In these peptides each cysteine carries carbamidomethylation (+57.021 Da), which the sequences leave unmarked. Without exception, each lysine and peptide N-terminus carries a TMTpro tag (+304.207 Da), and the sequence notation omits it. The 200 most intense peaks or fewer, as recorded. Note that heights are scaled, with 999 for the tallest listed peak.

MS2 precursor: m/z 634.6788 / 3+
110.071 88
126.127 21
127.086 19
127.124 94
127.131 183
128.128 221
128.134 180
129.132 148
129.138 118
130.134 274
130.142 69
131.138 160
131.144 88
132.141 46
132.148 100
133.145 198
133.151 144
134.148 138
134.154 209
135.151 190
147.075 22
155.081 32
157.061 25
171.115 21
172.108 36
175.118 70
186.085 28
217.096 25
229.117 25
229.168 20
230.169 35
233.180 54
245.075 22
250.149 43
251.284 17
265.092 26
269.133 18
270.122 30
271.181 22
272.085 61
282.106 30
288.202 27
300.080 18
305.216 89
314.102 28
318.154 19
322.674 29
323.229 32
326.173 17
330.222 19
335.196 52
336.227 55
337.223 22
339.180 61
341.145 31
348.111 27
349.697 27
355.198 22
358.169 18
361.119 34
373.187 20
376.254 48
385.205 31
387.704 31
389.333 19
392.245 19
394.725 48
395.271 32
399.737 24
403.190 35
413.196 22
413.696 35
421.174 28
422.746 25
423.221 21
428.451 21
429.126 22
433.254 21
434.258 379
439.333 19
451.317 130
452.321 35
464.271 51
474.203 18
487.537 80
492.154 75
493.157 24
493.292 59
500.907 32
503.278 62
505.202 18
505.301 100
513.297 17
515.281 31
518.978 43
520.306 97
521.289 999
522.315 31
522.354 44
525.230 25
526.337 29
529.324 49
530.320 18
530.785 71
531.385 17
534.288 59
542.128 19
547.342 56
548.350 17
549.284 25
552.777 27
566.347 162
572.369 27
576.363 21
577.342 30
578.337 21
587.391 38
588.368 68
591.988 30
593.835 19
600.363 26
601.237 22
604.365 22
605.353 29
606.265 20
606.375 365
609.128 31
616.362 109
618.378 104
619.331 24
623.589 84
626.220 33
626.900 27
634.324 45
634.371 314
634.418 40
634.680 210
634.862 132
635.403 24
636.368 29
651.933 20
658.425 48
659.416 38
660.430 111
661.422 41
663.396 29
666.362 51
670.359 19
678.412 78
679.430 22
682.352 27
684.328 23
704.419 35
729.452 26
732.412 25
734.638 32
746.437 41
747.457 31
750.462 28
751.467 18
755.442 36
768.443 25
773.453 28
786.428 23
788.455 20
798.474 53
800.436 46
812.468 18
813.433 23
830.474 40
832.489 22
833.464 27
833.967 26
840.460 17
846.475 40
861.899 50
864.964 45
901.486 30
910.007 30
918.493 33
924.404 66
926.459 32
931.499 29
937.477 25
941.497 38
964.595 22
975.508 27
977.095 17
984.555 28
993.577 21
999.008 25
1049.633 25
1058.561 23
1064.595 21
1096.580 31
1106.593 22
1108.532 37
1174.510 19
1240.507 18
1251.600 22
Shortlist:
1) AELQGDGPGDASLVLR (confidence 0.90)
Mods: only the fixed ones | Elemental formula: C75[13C]7H137N21[15N]2O28 | Calculated mass: 1901.0179 Da | Precursor mass error: -1.7 ppm | Intensity explained: 33% | Cleavages seen: 12 of 15 | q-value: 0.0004 | Protein's organism: Homo sapiens
Annotated peaks: reporter = 126.127, reporter = 127.124, reporter = 127.131, reporter = 128.128, reporter = 128.134, reporter = 129.132, reporter = 129.138, reporter = 130.134, reporter = 130.142, reporter = 131.138, reporter = 131.144, reporter = 132.141, reporter = 132.148, reporter = 133.145, reporter = 133.151, reporter = 134.148, reporter = 134.154, reporter = 135.151, y1 = 175.118, y2-17 = 271.181, y2 = 288.202, tag ion = 305.216, b1 = 376.254, y9(2+) = 464.271, b2 = 505.301, y5 = 587.391, b3-18 = 600.363, b3 = 618.378, precursor(3+) = 634.680, y6 = 658.425, b4 = 746.437, y7-18 = 755.442, y7 = 773.453, b5-17 = 786.428, y8-18 = 812.468, y8-17 = 813.433, y8 = 830.474, b6 = 918.493, b7 = 975.508, y10 = 984.555

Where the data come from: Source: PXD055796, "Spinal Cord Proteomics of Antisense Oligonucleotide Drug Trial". The sample was obtained from Homo sapiens. Conditions of this sample: run type: fraction series; material: spinal cord tissue; extract: high-pH reversed-phase peptide fraction; fraction: 54. The peptides come from proteins digested with trypsin. Instrument used: Orbitrap Astral. Fragmentation used: HCD.